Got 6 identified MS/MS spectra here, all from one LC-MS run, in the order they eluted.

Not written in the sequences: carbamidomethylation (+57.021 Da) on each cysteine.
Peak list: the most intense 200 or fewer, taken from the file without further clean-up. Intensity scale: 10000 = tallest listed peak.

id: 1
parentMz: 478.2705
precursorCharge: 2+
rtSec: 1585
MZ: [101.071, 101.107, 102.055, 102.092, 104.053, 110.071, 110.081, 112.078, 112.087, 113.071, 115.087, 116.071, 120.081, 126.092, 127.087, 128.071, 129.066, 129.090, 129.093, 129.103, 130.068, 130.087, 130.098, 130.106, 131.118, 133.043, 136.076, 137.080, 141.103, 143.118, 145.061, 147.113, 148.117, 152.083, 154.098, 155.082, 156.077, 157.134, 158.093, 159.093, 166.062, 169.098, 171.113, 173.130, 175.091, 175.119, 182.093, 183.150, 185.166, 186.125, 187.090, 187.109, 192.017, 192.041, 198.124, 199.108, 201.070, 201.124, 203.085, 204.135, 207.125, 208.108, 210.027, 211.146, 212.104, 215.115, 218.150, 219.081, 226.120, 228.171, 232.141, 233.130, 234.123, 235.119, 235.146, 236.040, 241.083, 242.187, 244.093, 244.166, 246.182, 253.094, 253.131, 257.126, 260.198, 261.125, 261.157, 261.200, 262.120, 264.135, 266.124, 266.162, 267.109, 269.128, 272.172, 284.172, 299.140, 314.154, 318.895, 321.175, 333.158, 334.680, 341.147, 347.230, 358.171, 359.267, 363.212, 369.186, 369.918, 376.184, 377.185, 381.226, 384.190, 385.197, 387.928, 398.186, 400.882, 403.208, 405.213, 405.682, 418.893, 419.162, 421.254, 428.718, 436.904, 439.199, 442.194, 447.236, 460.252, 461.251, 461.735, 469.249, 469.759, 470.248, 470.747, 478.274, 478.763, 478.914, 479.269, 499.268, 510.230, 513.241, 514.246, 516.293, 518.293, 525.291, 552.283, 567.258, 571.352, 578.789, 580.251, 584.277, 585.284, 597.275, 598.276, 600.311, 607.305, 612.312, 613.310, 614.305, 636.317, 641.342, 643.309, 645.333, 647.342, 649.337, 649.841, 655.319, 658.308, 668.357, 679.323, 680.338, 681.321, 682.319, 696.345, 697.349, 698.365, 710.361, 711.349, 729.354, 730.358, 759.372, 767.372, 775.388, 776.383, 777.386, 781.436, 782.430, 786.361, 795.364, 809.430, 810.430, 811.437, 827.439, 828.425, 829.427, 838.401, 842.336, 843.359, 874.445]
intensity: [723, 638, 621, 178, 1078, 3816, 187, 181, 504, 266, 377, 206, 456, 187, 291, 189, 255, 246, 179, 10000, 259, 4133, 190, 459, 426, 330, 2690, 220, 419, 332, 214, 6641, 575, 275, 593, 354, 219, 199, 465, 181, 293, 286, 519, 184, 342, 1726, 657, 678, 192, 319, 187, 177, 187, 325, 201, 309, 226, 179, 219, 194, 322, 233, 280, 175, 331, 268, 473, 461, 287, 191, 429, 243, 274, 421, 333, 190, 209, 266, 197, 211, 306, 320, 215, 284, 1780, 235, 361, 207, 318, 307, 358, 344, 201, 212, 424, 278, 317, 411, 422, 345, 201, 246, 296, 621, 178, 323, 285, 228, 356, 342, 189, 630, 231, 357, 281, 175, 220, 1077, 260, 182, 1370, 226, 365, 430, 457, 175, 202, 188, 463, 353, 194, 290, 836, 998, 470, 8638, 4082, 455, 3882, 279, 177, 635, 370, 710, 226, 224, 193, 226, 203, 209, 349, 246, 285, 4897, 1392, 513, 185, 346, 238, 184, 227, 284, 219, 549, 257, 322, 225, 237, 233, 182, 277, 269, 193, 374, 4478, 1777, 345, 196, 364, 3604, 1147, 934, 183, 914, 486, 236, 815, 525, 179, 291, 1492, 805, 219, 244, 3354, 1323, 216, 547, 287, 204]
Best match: NNRPDVIK
Confidence: 0.85
Calculated monoisotopic mass: 954.5247 Da
Matched intensity: 39%
Taxon: Bombyx mori
Annotation: 101.11 = imm K; 112.09 = imm R-17; 129.10 = y1-18; 130.09 = y1-17; 147.11 = y1; 148.12 = y1 13C; 242.19 = y2-18; 260.20 = y2; 261.20 = y2 13C; 299.14 = b5^2+; 359.27 = y3; 385.20 = b3; 421.25 = y7^2+; 469.76 = parent-17^2+; 478.27 = parent^2+; 571.35 = y5; 580.25 = b5-17; 597.28 = b5; 598.28 = b5 13C; 679.32 = b6-17; 696.35 = b6; 697.35 = b6 13C; 781.44 = a7; 809.43 = b7; 810.43 = b7 13C; 811.44 = b7 13C2

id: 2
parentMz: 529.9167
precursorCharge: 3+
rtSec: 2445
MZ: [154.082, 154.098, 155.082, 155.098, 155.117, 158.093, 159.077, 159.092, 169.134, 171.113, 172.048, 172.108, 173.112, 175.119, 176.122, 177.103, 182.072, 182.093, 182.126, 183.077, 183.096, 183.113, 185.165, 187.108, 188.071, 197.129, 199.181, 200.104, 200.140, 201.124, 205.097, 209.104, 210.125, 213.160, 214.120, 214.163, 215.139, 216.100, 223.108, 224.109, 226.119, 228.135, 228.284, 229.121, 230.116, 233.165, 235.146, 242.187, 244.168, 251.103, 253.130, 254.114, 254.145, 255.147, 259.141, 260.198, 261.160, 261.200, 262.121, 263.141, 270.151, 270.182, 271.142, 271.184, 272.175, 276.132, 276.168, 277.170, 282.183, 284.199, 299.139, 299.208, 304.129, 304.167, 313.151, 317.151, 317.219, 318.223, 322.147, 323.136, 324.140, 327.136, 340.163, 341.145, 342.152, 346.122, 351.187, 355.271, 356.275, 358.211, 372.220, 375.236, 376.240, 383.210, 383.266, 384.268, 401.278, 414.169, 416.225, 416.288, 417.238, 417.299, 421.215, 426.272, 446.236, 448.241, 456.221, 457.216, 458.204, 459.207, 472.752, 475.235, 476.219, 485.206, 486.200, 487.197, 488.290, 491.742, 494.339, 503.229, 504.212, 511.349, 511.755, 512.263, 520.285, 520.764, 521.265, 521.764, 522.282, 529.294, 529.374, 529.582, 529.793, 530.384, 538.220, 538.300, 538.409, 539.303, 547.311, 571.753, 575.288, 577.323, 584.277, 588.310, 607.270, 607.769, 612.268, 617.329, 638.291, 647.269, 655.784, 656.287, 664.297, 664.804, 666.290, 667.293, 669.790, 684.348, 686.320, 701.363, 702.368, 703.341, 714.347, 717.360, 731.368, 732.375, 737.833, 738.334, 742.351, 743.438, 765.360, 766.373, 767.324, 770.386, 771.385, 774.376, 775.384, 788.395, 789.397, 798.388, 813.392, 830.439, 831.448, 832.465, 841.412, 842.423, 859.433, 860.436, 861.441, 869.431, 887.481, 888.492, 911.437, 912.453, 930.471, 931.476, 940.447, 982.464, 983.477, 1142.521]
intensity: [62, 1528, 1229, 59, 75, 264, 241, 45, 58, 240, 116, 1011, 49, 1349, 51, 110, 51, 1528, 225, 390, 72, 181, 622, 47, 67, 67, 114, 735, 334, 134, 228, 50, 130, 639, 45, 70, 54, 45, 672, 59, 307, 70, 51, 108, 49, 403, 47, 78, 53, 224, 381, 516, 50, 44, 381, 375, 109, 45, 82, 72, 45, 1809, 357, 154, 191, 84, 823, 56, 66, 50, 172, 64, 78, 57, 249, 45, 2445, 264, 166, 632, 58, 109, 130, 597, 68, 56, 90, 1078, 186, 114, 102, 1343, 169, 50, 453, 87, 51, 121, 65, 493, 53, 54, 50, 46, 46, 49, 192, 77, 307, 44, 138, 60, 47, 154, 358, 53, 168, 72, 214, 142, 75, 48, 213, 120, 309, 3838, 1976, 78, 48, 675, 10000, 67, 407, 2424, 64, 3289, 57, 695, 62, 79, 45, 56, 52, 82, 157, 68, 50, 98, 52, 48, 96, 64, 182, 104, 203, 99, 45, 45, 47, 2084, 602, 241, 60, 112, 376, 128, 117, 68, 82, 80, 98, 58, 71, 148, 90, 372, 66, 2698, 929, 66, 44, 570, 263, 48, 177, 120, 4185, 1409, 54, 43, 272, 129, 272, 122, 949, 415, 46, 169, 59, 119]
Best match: LFNACAHAQEEAAR
Confidence: 0.90
Calculated monoisotopic mass: 1586.7260 Da
Matched intensity: 6%
Annotation: 158.09 = y1-17; 175.12 = y1; 176.12 = y1 13C; 233.17 = a2; 261.16 = b2; 446.24 = b4; 456.22 = y8^2+; 491.74 = y9^2+; 571.75 = b10^2+; 575.29 = y5; 607.27 = y11^2+; 607.77 = y11^2+ 13C; 655.78 = y12-17^2+; 656.29 = y12-17^2+ 13C; 664.30 = y12^2+; 664.80 = y12^2+ 13C; 686.32 = y6-17; 703.34 = y6; 737.83 = y13^2+; 738.33 = y13^2+ 13C; 774.38 = y7; 775.38 = y7 13C; 911.44 = y8; 982.46 = y9; 1142.52 = b10
Probable co-eluting peptide: QAASYYVTR, 2+, precursor 529.77. Ions: 200.10 = b2; 271.14 = b3; 276.17 = y2; 375.24 = y3; 538.30 = y4; 701.36 = y5; 788.40 = y6; 859.43 = y7; 930.47 = y8

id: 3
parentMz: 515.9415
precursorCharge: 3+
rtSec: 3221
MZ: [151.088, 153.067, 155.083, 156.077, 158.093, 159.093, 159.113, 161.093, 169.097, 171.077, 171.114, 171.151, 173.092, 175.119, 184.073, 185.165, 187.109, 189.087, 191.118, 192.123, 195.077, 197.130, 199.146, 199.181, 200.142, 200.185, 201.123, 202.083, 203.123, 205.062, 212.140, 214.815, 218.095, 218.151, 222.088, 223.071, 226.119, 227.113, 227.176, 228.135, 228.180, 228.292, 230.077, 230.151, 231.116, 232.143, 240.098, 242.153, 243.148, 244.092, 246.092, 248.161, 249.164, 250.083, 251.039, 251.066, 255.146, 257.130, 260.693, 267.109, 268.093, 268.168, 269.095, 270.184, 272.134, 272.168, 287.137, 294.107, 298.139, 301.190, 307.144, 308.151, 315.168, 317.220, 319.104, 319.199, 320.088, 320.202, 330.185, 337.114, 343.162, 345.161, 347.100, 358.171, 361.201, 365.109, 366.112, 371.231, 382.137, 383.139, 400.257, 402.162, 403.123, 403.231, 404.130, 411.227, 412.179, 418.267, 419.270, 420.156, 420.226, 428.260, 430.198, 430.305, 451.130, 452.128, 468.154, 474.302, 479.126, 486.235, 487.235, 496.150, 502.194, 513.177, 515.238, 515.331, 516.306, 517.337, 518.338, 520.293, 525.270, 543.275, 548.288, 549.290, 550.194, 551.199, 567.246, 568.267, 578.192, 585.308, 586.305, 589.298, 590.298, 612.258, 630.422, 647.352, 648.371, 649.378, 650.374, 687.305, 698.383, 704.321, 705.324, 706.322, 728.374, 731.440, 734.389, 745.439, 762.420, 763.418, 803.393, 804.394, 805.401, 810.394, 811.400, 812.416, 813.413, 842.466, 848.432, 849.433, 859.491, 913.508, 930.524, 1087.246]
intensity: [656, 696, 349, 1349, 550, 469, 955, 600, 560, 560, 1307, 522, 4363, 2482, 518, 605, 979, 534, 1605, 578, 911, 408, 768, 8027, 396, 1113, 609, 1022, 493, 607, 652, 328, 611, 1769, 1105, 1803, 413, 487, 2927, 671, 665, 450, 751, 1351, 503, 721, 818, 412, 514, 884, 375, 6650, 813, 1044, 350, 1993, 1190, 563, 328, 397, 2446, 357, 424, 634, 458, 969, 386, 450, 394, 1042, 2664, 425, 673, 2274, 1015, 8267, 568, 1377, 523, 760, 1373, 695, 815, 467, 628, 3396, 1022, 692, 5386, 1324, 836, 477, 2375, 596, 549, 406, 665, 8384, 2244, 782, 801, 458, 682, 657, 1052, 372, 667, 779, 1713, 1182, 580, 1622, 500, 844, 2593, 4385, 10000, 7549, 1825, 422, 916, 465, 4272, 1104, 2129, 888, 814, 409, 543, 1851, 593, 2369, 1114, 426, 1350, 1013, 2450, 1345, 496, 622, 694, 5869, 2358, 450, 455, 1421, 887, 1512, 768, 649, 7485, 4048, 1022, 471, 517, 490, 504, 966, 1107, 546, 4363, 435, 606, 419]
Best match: NKDQVINSVGALCK
Confidence: 0.90
Calculated monoisotopic mass: 1544.7981 Da
Matched intensity: 9%
Annotation: 171.08 = b3-17^2+; 226.12 = b2-17; 243.15 = b2; 307.14 = y2; 358.17 = b3; 420.23 = y3; 486.24 = b4; 487.24 = b4 13C; 548.29 = y5; 549.29 = y5 13C; 568.27 = b5-17; 585.31 = b5; 647.35 = y6; 698.38 = b6; 734.39 = y7; 812.42 = b7; 813.41 = b7 13C; 848.43 = y8; 849.43 = y8 13C

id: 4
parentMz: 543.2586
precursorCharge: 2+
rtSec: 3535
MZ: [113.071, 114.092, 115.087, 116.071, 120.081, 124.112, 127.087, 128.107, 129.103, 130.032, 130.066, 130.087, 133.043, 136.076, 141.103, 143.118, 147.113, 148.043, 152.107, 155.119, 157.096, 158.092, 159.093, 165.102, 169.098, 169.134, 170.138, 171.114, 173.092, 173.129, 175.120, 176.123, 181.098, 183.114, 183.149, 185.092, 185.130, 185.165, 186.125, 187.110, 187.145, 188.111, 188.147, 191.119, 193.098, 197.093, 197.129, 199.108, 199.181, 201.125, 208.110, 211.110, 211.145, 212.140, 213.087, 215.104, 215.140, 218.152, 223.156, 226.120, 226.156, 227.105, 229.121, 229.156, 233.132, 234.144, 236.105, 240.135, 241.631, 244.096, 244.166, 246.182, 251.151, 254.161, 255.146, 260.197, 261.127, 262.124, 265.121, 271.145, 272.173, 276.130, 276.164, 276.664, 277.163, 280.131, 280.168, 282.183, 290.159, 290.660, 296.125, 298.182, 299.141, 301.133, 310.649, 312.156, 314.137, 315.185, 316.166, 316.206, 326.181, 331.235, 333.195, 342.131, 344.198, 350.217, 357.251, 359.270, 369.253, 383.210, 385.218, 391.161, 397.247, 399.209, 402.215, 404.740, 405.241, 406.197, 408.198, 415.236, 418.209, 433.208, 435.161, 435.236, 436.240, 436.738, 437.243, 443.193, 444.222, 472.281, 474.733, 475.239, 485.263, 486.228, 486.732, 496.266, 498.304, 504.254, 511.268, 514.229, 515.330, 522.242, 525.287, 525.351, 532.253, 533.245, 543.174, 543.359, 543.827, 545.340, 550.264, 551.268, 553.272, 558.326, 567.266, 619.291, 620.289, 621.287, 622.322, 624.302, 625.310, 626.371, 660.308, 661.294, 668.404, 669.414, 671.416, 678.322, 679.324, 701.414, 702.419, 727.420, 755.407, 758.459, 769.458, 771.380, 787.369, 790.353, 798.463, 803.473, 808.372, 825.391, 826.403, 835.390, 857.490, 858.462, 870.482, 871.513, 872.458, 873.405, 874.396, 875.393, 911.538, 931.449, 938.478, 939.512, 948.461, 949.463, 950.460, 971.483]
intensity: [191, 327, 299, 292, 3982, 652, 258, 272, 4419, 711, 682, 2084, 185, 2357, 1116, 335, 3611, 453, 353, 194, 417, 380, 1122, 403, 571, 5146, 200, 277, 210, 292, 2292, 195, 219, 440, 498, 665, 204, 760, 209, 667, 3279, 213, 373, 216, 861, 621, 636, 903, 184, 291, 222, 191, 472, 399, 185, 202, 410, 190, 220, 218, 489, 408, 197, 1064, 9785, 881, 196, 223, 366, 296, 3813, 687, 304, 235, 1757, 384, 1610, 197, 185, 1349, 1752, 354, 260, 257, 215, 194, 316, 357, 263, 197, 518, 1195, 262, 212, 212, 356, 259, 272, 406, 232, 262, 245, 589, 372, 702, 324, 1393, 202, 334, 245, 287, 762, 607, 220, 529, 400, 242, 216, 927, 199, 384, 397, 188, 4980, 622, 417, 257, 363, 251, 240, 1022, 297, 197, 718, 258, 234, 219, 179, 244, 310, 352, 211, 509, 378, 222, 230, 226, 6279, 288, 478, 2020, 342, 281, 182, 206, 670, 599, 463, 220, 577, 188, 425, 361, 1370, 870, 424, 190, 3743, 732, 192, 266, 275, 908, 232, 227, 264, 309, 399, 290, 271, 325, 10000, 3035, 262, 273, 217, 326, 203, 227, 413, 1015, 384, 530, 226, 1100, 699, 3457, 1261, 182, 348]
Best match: M(ox)IFQDYPR
Confidence: 0.99
Calculated monoisotopic mass: 1084.5012 Da
Matched intensity: 35%
Annotation: 120.08 = imm F; 136.08 = imm Y; 158.09 = y1-17; 175.12 = y1; 176.12 = y1 13C; 197.13 = b2-64; 233.13 = a2; 244.10 = internal QD; 254.16 = y2-18; 255.15 = y2-17; 261.13 = b2; 272.17 = y2; 344.20 = b3-64; 391.16 = internal FQD; 408.20 = b3; 418.21 = y3-17; 435.24 = y3; 436.24 = y3 13C; 437.24 = y3 13C2; 532.25 = y4-18; 550.26 = y4; 551.27 = y4 13C; 660.31 = y5-18; 661.29 = y5-17; 678.32 = y5; 679.32 = y5 13C; 808.37 = y6-17; 825.39 = y6; 938.48 = y7

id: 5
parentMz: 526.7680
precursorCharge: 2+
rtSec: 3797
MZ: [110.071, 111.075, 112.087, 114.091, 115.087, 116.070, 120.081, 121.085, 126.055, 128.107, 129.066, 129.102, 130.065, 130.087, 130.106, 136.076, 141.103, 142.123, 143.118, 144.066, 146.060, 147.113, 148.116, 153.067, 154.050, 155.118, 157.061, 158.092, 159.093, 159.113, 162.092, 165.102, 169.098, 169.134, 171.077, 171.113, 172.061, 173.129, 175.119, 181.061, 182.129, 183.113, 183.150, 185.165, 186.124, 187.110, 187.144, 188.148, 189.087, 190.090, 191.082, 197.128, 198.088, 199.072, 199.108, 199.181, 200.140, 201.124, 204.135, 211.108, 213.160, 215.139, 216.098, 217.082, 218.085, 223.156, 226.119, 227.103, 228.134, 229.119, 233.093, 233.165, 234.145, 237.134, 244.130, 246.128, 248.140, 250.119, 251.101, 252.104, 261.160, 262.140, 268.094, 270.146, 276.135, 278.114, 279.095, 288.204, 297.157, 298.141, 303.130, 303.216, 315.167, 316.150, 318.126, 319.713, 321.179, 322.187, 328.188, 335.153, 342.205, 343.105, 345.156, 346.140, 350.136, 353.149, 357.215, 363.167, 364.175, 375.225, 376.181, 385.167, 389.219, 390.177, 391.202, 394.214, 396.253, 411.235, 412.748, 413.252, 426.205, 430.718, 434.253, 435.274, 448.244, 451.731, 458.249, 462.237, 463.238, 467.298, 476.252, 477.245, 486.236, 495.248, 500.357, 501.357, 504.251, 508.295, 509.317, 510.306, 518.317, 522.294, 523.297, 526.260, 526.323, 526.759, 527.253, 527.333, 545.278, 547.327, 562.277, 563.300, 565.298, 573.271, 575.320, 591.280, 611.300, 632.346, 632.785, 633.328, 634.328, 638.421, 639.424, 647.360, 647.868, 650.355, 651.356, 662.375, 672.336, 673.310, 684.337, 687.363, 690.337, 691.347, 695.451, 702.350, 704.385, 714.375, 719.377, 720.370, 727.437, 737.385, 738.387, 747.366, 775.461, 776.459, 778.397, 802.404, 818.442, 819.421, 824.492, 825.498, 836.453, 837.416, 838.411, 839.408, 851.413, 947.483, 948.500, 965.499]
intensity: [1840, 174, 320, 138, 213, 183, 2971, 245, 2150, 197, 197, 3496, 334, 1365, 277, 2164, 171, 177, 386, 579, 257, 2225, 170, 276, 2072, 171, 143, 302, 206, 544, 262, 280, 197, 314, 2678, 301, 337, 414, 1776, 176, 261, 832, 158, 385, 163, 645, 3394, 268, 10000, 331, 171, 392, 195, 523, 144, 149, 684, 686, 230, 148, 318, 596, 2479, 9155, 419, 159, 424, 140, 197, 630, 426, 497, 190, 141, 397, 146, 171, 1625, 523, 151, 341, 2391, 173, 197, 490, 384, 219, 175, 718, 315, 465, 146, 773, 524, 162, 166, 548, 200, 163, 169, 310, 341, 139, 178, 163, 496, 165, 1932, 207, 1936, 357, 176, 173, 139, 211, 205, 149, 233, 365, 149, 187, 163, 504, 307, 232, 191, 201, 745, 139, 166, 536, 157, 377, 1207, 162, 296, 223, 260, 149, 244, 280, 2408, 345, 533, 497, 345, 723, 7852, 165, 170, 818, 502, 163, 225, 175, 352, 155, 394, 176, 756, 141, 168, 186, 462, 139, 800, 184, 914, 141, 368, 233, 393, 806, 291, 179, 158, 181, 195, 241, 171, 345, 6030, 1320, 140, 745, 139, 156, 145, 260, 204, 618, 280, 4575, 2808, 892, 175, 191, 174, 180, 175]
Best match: SEVSQFLDK
Confidence: 0.99
Calculated monoisotopic mass: 1051.5186 Da
Matched intensity: 49%
Taxon: Bombyx mori
Annotation: 120.08 = imm F; 121.09 = imm F 13C; 129.10 = y1-18; 130.09 = y1-17; 130.11 = y1-18 13C; 147.11 = y1; 148.12 = y1 13C; 189.09 = a2; 190.09 = a2 13C; 198.09 = internal SQ-18; 199.07 = b2-18; 201.12 = internal EV-28; 211.11 = internal EV-18; 216.10 = internal SQ; 217.08 = b2; 218.09 = b2 13C; 229.12 = internal EV; 233.17 = internal FL-28; 244.13 = y2-18; 248.14 = internal QF-28; 261.16 = internal FL; 262.14 = y2; 276.14 = internal QF; 297.16 = internal VSQ-18; 298.14 = b3-18; 315.17 = internal VSQ; 316.15 = b3; 345.16 = internal SQF-18; 357.22 = y3-18; 363.17 = internal SQF; 375.23 = y3; 389.22 = internal QFL; 462.24 = internal VSQF; 463.24 = internal VSQF 13C; 476.25 = internal SQFL; 522.29 = y4; 523.30 = y4 13C; 632.35 = y5-18; 633.33 = y5-17; 634.33 = y5-17 13C; 650.36 = y5; 651.36 = y5 13C; 719.38 = y6-18; 737.39 = y6; 738.39 = y6 13C; 818.44 = y7-18; 819.42 = y7-17; 836.45 = y7; 947.48 = y8-18; 965.50 = y8

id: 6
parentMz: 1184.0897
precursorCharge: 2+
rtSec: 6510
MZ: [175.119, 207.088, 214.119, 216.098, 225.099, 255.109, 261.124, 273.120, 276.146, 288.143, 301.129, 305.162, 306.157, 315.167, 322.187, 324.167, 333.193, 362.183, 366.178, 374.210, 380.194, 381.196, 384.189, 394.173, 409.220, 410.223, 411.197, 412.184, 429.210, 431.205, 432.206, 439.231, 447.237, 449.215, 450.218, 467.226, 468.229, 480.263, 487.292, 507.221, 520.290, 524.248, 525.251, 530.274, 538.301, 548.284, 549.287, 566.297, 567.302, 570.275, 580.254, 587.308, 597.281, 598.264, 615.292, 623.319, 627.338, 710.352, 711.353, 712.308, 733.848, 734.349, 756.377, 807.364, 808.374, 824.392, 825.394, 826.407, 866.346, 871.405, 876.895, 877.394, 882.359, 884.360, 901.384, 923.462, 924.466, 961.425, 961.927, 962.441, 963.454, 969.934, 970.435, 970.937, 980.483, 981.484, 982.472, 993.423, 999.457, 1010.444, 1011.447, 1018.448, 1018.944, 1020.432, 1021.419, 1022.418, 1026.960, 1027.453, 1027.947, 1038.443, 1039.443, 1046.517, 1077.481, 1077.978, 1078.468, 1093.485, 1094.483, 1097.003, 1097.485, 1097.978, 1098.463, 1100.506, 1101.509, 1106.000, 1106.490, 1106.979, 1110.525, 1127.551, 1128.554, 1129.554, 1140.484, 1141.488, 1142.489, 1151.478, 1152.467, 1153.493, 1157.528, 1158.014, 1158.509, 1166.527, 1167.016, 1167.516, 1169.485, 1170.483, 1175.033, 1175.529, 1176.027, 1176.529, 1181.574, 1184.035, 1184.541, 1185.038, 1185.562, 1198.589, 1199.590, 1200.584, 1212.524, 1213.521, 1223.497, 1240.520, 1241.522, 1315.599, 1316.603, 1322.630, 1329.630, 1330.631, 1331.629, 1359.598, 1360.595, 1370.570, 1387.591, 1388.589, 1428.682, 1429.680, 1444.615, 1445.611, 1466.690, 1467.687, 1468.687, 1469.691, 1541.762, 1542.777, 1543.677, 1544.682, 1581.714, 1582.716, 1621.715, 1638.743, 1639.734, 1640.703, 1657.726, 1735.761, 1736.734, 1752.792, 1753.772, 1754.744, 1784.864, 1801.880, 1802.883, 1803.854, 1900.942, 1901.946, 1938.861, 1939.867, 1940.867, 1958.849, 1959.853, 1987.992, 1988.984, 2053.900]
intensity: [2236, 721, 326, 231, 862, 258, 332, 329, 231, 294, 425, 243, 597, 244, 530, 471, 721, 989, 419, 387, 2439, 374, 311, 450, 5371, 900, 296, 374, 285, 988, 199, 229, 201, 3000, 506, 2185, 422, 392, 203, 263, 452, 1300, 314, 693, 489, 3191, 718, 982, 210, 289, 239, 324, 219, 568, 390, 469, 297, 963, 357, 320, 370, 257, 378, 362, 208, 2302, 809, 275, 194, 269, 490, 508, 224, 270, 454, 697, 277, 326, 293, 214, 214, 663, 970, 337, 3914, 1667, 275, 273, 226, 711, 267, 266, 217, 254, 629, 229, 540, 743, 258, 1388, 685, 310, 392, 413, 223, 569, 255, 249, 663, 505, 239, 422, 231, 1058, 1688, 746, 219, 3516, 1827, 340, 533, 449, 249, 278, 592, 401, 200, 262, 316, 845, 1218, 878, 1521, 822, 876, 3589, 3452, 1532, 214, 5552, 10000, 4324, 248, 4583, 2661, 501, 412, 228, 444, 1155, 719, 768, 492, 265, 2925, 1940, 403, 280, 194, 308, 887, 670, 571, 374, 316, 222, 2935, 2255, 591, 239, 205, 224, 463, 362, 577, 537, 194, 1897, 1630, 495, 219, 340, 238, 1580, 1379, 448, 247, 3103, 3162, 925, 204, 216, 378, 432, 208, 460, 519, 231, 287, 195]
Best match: EIHSVPYIISQTQDEFFWK
Confidence: 0.99
Calculated monoisotopic mass: 2366.1583 Da
Matched intensity: 18%
Annotation: 306.16 = internal HSV-18; 324.17 = internal HSV; 333.19 = y2; 362.18 = b3-18; 374.21 = internal PYI; 380.19 = b3; 381.20 = b3 13C; 439.23 = a4; 449.22 = b4-18; 450.22 = b4-18 13C; 467.23 = b4; 468.23 = b4 13C; 480.26 = y3; 487.29 = internal PYII; 538.30 = a5; 548.28 = b5-18; 549.29 = b5-18 13C; 566.30 = b5; 567.30 = b5 13C; 756.38 = y5; 871.41 = y6; 999.46 = y7; 1100.51 = y8; 1101.51 = y8 13C; 1315.60 = y10; 1316.60 = y10 13C; 1428.68 = y11; 1429.68 = y11 13C; 1541.76 = y12; 1542.78 = y12 13C; 1784.86 = y14-17; 1801.88 = y14; 1802.88 = y14 13C; 1900.94 = y15; 1901.95 = y15 13C; 1987.99 = y16; 1988.98 = y16 13C

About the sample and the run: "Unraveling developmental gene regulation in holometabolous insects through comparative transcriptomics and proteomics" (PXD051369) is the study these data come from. Taxon: Bombyx mori. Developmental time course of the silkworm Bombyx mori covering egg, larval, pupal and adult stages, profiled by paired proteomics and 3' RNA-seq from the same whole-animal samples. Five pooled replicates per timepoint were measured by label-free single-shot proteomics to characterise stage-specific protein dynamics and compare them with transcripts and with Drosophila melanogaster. Recorded for this sample: material: whole animal; time: pupa, day 3 post-pupation; stage: pupa. Proteins were proteolysed with trypsin. Instrument: Orbitrap Exploris 480; fragmentation: HCD.